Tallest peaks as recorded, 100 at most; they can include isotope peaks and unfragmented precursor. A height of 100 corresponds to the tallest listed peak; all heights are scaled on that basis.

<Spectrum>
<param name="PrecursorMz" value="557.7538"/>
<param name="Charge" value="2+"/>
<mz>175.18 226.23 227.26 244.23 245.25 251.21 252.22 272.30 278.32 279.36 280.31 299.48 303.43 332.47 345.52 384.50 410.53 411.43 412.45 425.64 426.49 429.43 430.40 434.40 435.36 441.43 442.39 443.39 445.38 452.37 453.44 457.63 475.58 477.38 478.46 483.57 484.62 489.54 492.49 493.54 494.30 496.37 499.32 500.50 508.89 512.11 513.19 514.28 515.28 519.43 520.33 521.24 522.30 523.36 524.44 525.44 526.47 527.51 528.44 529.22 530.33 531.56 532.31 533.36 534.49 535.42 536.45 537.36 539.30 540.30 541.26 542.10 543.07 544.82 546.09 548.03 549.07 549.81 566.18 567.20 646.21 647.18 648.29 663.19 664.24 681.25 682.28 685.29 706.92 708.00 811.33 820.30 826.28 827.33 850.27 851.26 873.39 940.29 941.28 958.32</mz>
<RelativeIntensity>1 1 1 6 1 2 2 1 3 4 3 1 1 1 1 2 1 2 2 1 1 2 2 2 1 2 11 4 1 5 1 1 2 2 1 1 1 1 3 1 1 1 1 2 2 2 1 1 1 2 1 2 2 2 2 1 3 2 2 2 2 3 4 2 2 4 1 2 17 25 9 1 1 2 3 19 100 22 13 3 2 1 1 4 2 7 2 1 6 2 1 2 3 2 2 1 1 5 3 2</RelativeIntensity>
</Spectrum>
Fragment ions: y4 = 566.18, y5 +D = 681.25, b7 = 826.28, b8 +N = 940.29, b6-17 = 646.21, y4 iso1 = 567.20, b6-17 iso1 = 647.18, y5 iso1 = 682.28, b7 iso1 = 827.33, b8 iso1 = 941.28
Top candidate: GGYRDNYNR (very strong)
Modifications: none
Formula: C46H67N17O16
Calculated monoisotopic mass: 1113.4952 Da
Precursor error: -1.9 ppm
Bond coverage: 4 of 8
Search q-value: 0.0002
Organism: Bemisia tabaci
Observed mass: 1113.493 Da
Order not fixed by the main ion series: G1-R4, N6-Y7

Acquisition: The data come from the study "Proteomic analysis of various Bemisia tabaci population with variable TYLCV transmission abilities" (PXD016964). The sample comes from Bemisia tabaci. Sample conditions: material: whole adult insects; medium: cotton seedlings. Protein digestion was performed with trypsin. Measured on LTQ Orbitrap Velos. Fragment tolerance: 0.5 m/z.